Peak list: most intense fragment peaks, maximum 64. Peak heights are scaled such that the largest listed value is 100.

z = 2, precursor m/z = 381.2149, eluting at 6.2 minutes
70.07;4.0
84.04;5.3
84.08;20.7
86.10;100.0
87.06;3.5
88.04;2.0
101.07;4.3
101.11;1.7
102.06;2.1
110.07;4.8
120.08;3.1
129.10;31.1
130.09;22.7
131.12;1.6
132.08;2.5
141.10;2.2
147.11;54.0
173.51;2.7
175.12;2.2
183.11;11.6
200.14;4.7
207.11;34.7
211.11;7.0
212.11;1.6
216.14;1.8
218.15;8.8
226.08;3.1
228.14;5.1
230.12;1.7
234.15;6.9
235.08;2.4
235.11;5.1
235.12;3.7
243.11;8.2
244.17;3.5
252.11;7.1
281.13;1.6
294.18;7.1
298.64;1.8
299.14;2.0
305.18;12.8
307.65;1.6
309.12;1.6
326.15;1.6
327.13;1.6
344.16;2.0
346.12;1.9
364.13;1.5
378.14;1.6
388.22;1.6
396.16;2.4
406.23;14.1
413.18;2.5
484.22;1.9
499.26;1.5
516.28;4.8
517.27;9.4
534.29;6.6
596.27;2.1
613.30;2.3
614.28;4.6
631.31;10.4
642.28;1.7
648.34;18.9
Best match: LNQTSAK
Confidence: firm
Competing matches: -
Formula: C31H56N10O12; Share of listed intensity explained: 71%; Backbone bonds with an ion: 6 of 6; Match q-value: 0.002; Neutral mass: 760.415 Da
Fragment matches:
84.04  immonium Q-NH3
84.08  immonium K-NH3
86.10  immonium L/I
87.06  immonium N
101.07  immonium Q
101.11  immonium K
129.10  y1-H2O
130.09  y1-NH3
147.11  y1
200.14  a2
211.11  b2-NH3
212.11  internal QT-H2O
218.15  y2
228.14  b2
230.12  internal QT
243.11  internal NQ
305.18  y3
326.15  internal NQT-H2O
344.16  internal NQT
388.22  y4-H2O
406.23  y4
516.28  y5-H2O
517.27  y5-NH3
534.29  y5
631.31  y6-NH3
648.34  y6

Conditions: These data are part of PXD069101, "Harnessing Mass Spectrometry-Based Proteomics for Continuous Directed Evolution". In terms of species, the sample is from Saccharomyces cerevisiae. Recorded for this sample: method: nano C18 LC, Orbitrap Fusion DDA, label-free. Proteins were subjected to digestion with trypsin. Fragmentation type: HCD.